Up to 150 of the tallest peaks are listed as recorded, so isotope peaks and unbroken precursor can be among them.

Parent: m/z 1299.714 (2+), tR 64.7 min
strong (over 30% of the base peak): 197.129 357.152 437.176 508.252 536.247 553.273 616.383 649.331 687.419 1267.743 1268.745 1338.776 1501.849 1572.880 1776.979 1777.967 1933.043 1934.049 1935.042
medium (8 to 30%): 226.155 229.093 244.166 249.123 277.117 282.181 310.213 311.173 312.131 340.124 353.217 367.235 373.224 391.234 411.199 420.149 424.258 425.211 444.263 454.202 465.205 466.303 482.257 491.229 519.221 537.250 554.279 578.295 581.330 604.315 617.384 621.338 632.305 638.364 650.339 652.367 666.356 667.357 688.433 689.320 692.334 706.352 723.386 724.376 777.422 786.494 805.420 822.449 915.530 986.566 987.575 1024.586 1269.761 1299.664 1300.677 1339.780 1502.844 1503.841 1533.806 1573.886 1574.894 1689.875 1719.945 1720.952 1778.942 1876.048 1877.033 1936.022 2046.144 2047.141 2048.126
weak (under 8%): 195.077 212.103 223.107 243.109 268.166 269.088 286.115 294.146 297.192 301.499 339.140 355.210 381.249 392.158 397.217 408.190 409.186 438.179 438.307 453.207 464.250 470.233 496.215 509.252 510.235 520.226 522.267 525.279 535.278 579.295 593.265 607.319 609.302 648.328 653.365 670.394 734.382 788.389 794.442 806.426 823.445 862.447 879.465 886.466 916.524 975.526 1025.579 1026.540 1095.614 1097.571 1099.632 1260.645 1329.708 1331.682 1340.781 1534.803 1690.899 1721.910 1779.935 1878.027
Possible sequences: {"AGNNPVIGVGFAYAPAIAEVAPKFPK": 0.99}
Mods: none; Formula: C123H188N30O32; Calculated mass: 2597.4006 Da; Explained intensity: 73%; Measured neutral mass: 2597.413 Da; Residues the ladder does not order: A1-N3, P15-I17, P22-K23, P25-K26
Ion assignments: 616.38 y5 | 1776.98 y17 | 1933.04 y19 | 1934.05 y19 isotope | 1267.74 y12 | 1777.97 y17 isotope | 536.25 b6-NH3 | 649.33 b7-NH3 | 1268.75 y12 isotope | 1338.78 y13 | 1501.85 y14 | 687.42 y6 | 437.18 b5-NH3 | 357.15 b4 | 1572.88 y15 | 1935.04 y19 2nd isotope | 553.27 b6 | 197.13 internal PV | 666.36 b7 | 226.16 y2-H2O | 373.22 y3-H2O | 2046.14 y20 | 2047.14 y20 isotope | 1573.89 y15 isotope | 1502.84 y14 isotope | 617.38 y5 isotope | 805.42 b9-NH3 | 706.35 b8-NH3 | 244.17 y2 | 391.23 y3 | 340.12 b4-NH3 | 1339.78 y13 isotope | 723.39 b8 | 1719.95 y16 | 986.57 y9 | 822.45 b9 | 1876.05 y18 | 311.17 internal NPV | 454.20 b5 | 310.21 internal PVI | 638.36 a7 | 1720.95 y16 isotope | 650.34 b7-NH3 isotope | 444.26 internal APKF | 537.25 b6-NH3 isotope | 786.49 y7 | 581.33 internal PAIAEV | 466.30 internal PVIGV | 367.24 internal PVIG | 229.09 internal NN | 424.26 internal NPVI | 915.53 y8 | 667.36 b7 isotope | 554.28 b6 isotope | 1503.84 y14 2nd isotope | 353.22 internal APAI | 987.58 y9 isotope | 1574.89 y15 2nd isotope | 282.18 internal PAI | 806.43 b9-NH3 isotope | 862.45 b10-NH3 | 286.12 internal GNN | 1340.78 y13 2nd isotope | 243.11 b3 | 525.28 a6 | 1260.65 b13 | 670.39 y6-NH3 | 1331.68 b14 | 823.45 b9 isotope | 339.14 b4-H2O | 438.18 b5-NH3 isotope | 268.17 internal VAP | 1026.54 b11 | 297.19 internal APK | 879.47 b10 | 1097.57 b12 | 212.10 internal NP

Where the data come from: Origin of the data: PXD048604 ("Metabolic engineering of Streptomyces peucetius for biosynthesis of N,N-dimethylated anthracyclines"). The sample originates from Streptomyces peucetius subsp. caesius. Proteins were cut into peptides with trypsin. The peptide ions were fragmented by HCD; the mass spectrometer was Q Exactive HF.